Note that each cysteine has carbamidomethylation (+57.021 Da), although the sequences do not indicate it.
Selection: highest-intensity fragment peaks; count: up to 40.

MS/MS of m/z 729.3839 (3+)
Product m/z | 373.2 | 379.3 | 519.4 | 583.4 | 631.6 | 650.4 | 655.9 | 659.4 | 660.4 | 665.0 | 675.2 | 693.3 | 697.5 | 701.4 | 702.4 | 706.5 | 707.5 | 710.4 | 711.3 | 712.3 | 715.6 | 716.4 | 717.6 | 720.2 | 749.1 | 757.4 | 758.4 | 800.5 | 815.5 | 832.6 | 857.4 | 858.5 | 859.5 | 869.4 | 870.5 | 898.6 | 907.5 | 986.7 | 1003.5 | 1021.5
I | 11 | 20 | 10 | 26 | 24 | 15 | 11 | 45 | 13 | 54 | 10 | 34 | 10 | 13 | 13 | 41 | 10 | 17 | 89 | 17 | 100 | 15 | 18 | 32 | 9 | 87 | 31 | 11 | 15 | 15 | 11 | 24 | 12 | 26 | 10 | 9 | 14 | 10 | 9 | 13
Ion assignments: 373.2 y3, 757.4 y6, 379.3 y6(2+), 858.5 y7, 1021.5 y8, 659.4 y11(2+), 869.4 b8, 519.4 b10(2+), 583.4 b11(2+), 665.0 b12(2+), 715.6 b13(2+), 857.4 b15(2+), 907.5 b16(2+), 1003.5 y8-18, 655.9 b12-18(2+), 706.5 b13-18(2+), 898.6 b16-18(2+), 650.4 b6-17 or y11-18(2+), 758.4 y6 M+1, 870.5 b8 M+1
Best match: LAQRPTTTPAQYTPWTPTR [0.99]
Chemical formula: C98H152N28O29; Precursor mass error: +0.9 ppm; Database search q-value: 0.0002; Species: Chlamydomonas reinhardtii

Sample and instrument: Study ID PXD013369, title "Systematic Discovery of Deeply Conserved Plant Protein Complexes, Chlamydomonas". Source species: Chlamydomonas reinhardtii. Conditions of this sample: run type: fraction series; strain: UTEX 2337 (cell wall-less); material: whole cells; extract: nuclear extract (CelLytic PN kit); method: size exclusion fractionation (BioSep-SEC-s4000), Orbitrap Fusion; fraction: 14. Digestion: trypsin. Fragment m/z values are accurate only to about 0.5.